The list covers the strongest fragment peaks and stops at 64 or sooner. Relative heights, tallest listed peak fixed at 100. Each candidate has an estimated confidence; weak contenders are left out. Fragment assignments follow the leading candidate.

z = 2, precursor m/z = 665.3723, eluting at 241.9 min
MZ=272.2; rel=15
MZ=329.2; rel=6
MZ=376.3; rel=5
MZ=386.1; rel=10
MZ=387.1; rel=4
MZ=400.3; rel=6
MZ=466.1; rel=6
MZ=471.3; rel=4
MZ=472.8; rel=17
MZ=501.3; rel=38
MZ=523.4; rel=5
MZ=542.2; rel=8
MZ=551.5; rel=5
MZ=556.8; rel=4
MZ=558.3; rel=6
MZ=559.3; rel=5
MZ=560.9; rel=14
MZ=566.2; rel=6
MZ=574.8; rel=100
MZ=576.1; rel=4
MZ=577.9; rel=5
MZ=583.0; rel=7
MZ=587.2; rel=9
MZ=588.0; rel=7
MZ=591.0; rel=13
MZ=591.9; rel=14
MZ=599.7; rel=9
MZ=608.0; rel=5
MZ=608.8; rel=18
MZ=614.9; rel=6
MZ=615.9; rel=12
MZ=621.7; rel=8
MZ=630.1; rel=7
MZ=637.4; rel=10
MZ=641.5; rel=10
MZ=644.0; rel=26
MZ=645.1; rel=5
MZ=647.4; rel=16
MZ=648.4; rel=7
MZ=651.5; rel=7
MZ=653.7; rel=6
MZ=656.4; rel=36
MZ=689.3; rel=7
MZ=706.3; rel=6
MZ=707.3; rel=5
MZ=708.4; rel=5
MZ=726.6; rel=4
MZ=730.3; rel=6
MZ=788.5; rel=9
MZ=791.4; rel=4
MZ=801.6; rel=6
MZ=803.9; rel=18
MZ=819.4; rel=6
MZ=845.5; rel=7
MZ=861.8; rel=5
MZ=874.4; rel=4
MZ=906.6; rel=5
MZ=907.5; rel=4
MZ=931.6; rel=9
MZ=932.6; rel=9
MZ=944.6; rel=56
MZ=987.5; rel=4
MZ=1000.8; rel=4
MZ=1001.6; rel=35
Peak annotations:
mz,ion
944.6,b7
656.4,precursor-H2O(2+)
1001.6,b8
386.1,y3
641.5,b4
788.5,b5
542.2,y5
845.5,b6
689.3,y6
329.2,y2
987.5,y9
874.4,y8
Candidate peptides: {"[TMT6plex]-IIGQFGVGFY": "50%", "[TMT6plex]-LIGQFGVGFY": "50%"}

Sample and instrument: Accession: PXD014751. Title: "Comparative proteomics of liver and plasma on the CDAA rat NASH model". Taxon: Rattus norvegicus. Experimental condition: strain: Han Wistar (RjHan:WI); time: 12 weeks on diet; diet: CDAA and CSAA animals mixed in one TMT plex. Proteins were digested with trypsin. MS instrument: Orbitrap Fusion Lumos | fragmentation: CID. Fragments were measured at unit resolution, so match them within 0.5 m/z.